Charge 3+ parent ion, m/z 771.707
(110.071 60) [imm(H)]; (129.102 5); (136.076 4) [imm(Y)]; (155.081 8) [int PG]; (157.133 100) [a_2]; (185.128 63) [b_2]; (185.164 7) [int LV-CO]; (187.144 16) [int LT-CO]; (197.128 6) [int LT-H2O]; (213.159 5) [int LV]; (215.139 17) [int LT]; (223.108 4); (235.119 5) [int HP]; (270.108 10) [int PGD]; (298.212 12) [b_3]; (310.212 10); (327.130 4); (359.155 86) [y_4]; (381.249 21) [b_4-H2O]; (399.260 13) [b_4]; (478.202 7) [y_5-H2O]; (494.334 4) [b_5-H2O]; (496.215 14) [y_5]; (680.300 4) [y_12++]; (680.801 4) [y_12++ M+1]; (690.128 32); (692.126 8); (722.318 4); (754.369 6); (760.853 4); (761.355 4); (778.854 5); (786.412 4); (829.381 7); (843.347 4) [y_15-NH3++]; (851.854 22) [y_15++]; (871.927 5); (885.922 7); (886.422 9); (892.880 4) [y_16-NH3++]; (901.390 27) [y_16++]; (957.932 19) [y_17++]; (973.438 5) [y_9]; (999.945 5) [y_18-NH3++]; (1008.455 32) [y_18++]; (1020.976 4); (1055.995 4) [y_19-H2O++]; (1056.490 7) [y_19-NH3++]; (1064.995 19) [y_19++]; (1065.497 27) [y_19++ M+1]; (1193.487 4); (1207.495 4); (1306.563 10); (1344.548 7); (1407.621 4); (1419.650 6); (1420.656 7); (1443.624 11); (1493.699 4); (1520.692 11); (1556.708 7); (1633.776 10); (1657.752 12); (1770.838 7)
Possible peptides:
1) AILTLVNNDDRDSYNLHPGDA [0.99]
Mods: none; Chemical formula: C98H153N29O36; Calculated mass: 2312.1033 Da; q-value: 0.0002; Peptide ends: one end was not made by the enzyme

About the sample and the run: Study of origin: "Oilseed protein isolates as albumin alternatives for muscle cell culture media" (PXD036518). Sample conditions: organism: Glycine max; material: soybean protein isolate; extract: alkaline extraction, acid precipitation, soluble at pH 7.2, ultrafiltration 3 kDa. Enzyme: trypsin. How were the spectra acquired? On Orbitrap Exploris 480, using HCD.